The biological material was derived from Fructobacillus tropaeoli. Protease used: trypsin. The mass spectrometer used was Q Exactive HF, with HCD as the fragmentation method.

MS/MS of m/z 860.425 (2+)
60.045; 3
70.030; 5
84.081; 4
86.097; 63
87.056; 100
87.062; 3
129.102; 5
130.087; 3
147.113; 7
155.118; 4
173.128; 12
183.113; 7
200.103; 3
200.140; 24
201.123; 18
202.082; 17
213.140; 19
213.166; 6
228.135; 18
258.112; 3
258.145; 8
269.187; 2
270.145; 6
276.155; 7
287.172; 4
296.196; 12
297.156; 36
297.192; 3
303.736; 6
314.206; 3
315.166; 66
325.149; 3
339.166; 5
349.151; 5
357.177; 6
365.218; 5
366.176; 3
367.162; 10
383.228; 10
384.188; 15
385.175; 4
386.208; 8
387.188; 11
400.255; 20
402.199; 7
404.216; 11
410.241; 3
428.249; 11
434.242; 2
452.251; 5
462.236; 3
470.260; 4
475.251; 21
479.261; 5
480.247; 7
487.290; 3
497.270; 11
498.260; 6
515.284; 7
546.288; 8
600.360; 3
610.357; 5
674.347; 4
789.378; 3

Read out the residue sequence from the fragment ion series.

The precursor ion (m/z 860.425, charge 2+) has a neutral mass of 1718.835 Da.

y ions: C-terminus first, starting mass water plus a proton (19.018):
y1 147.113: +128.095 = K
y2 276.155: +129.042 = E
y3 404.216: +128.061 = Q
y4 475.251: +71.035 = A
y5 546.288: +71.037 = A
y6 674.347: +128.059 = Q
y7 789.378: +115.031 = D
End of the y ladder to MH+: 930.46 = an unassigned stretch

b series (read from the N-terminus; start 1.007, a proton):
b2 201.123: +200.116 = a gap that may be L/I + S, or T + V (this step gives no order)
b3 315.166: +114.043 = N
b4 428.249: +113.083 = L/I
b5 515.284: +87.035 = S

Joining the ladders at b 515.284 and y 789.378: 416.19 = an unassigned stretch

Putting the steps together: (200.116 Da)NLS(416.19 Da)DQAAQEK. This is not a full sequence. I and L are not distinguished.

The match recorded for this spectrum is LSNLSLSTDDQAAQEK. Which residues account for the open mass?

200.116 = LS (calculated 200.116)
416.19 = LSTD (calculated 416.191)
Total: 1718.832 Da calculated, 1718.835 Da from the precursor.

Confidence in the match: very strong, 99%
Peak assignments: [(60.045, "Imm-S"), (84.081, "Imm-K-NH3"), (86.097, "Imm-L/I"), (87.056, "Imm-N"), (129.102, "y1-H2O"), (130.087, "y1-NH3"), (147.113, "y1"), (173.128, "a2"), (183.113, "b2-H2O"), (200.103, "int. QA"), (200.140, "int. NL-CO"), (201.123, "b2"), (202.082, "int. SN"), (228.135, "int. NL"), (258.145, "y2-H2O"), (276.155, "y2"), (287.172, "a3"), (296.196, "int. LSL-H2O"), (297.156, "b3-H2O"), (314.206, "int. LSL"), (315.166, "b3"), (386.208, "y3-H2O"), (387.188, "y3-NH3"), (400.255, "a4"), (402.199, "int. SNLS"), (404.216, "y3"), (410.241, "b4-H2O"), (428.249, "b4"), (475.251, "y4"), (487.290, "a5"), (497.270, "b5-H2O"), (498.260, "b5-NH3"), (515.284, "b5"), (546.288, "y5"), (610.357, "b6-H2O"), (674.347, "y6"), (789.378, "y7")]